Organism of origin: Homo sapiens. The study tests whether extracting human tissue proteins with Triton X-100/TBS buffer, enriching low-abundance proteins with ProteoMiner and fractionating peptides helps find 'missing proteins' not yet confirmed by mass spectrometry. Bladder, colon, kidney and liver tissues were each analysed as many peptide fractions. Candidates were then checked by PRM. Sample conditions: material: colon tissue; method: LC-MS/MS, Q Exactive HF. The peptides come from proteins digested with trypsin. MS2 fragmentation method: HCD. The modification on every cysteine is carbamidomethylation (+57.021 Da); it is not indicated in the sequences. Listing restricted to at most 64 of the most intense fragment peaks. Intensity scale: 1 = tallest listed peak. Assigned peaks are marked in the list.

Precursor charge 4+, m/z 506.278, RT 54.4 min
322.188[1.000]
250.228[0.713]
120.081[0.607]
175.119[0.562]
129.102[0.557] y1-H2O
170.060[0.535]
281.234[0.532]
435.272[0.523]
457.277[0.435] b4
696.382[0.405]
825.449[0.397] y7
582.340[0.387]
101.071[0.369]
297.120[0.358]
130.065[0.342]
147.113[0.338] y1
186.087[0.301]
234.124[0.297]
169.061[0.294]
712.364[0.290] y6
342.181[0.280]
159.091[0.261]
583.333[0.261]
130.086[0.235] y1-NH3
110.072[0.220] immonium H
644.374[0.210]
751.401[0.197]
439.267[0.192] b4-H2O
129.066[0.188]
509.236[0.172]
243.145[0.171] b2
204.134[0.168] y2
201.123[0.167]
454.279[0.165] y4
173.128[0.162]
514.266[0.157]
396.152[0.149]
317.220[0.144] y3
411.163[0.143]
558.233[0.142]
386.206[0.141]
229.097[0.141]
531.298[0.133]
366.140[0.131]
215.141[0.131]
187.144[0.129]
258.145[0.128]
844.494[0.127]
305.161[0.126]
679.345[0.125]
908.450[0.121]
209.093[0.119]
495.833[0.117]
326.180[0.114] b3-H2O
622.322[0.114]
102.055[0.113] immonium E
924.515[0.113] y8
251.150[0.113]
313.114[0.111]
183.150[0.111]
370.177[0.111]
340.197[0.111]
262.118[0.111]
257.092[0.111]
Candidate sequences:
- NKTIPLTDNTVIEEHLGK: very high
Mods: none
Theoretical neutral mass: 2021.0793 Da
Source protein: Ribosomal protein uL30-like (RPL7L1, Q6DKI1)
Protein positions: 171-188
Species: Homo sapiens
Observed mass: 2021.083 Da
Order not shown by the fragments: N1-K2, T3-I4, P5-T10